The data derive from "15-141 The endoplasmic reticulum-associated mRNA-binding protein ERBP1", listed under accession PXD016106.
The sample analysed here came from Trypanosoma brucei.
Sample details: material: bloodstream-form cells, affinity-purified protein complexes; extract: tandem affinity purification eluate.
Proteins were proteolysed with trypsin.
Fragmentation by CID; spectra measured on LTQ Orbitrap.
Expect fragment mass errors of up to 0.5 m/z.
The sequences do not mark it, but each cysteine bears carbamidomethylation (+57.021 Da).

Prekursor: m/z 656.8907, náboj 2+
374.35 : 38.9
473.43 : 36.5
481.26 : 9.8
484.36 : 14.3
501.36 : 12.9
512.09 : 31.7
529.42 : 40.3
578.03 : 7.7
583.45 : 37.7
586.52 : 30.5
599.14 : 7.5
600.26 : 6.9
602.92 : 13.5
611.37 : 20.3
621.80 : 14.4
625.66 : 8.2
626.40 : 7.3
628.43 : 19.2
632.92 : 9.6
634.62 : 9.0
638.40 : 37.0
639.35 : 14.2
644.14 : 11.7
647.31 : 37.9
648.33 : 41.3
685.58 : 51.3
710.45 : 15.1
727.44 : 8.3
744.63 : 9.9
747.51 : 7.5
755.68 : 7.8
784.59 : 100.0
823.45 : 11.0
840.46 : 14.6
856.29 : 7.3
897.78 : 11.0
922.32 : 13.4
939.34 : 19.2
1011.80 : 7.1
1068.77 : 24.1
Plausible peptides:
#1 FPGNIVVLVAQR (prob. 99%)
Formula: C61H101N17O15 | Error: +0.4 ppm | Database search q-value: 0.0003 | Observed mass: 1311.767 Da | Stretches of unproven order: A10-R12
Annotation:
374.35: y3
473.43: y4
586.52: y5
685.58: y6
784.59: y7
897.78: y8
1011.80: y9
1068.77: y10
583.45: y11 2+
529.42: b5
628.43: b6
727.44: b7
611.37: b6-NH3
710.45: b7-NH3
501.36: a5
648.33: precursor-H2O 2+